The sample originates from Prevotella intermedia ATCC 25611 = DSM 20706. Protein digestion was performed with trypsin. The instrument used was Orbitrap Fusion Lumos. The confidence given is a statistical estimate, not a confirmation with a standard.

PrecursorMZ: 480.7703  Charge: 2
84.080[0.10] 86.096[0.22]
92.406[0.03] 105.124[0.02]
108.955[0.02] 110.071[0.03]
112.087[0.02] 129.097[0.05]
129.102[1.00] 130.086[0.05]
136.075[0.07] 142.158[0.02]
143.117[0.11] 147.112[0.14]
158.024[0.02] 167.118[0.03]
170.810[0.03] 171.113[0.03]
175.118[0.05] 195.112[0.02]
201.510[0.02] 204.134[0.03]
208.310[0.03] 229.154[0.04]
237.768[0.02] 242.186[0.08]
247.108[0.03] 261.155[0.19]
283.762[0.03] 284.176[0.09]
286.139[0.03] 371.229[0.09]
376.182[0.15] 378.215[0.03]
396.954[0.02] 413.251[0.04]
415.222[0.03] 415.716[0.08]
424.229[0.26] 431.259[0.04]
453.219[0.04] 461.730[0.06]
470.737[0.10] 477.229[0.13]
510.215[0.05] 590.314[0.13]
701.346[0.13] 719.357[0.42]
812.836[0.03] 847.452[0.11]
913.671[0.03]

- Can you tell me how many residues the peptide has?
  Its length is 9 residues.

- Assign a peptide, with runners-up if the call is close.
  IKELTN(deam)GGK (prob. 99%)

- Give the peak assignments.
  immonium K-NH3 (84.080); immonium L/I (86.096); y1-H2O (129.102); y1-NH3 (130.086); y1 (147.112); y2 (204.134); b2 (242.186); y3 (261.155); b5-H2O^2+ (284.176); b3 (371.229); y4 (376.182); y8-H2O^2+ (415.222); y8-NH3^2+ (415.716); y8^2+ (424.229); y5 (477.229); y6 (590.314); y7-H2O (701.346); y7 (719.357); y8 (847.452)

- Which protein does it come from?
  1,4-alpha-glucan branching enzyme (PIOMA14_I_0361, A0A0S3UH66), residues 49 to 57 (other genes whose proteins hold it: 12).

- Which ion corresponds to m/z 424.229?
  The ion y8^2+ accounts for m/z 424.229: the last 8 residues (KELTNGGK), charge 2+.